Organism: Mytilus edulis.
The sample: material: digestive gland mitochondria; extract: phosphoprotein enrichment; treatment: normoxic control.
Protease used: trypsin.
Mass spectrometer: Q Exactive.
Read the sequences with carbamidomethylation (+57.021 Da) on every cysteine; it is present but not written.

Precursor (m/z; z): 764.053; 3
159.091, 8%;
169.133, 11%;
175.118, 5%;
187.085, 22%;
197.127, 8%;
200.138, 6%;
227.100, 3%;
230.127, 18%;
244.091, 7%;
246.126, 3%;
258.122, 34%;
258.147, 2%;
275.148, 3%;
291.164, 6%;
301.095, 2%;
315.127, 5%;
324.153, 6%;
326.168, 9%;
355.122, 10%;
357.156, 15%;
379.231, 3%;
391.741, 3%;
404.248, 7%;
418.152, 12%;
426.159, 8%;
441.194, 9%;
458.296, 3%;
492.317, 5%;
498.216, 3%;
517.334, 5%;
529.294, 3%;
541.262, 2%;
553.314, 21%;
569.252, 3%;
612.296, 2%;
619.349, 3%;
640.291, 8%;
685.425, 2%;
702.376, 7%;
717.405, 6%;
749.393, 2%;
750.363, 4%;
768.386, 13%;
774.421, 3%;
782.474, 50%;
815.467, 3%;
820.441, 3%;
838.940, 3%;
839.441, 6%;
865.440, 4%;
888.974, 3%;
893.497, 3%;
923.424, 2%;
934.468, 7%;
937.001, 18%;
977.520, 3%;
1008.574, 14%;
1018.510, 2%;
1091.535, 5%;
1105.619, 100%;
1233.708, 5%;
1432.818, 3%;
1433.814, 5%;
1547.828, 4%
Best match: AWCPVEN[Deamidated]GAAKPPEPPALLGSK
Estimated confidence: moderate, 80%
Lower-ranked matches: none close
Measured neutral mass: 2289.137 Da
Assignments:
- y3, 291.164
- y4, 404.248
- y5, 517.334
- y7, 685.425
- y8, 782.474
- y8(2+), 391.741
- y10, 1008.574
- y11, 1105.619
- y11(2+), 553.314
- y12, 1233.708
- y15, 1432.818
- y16, 1547.828
- y16(2+), 774.421
- y17(2+), 838.940
- y19(2+), 937.001
- b2, 258.122
- b3, 418.152
- y9-H2O, 893.497
- a2, 230.127
- int PV-CO, 169.133
- int PV, 197.127
- int AK, 200.138
- int PE, 227.100
- int N[Deamidated]GA, 244.091
- int N[Deamidated]GAA, 315.127
- int PPE, 324.153
- int PVE, 326.168
- int CPV, 357.156
- int PPAL, 379.231
- int PVEN[Deamidated], 441.194
- int PPALL, 492.317
- int PVEN[Deamidated]G, 498.216
- int PVEN[Deamidated]GA, 569.252
- W immonium, 159.091
- y17(2+)+i, 839.441
- y15+i, 1433.814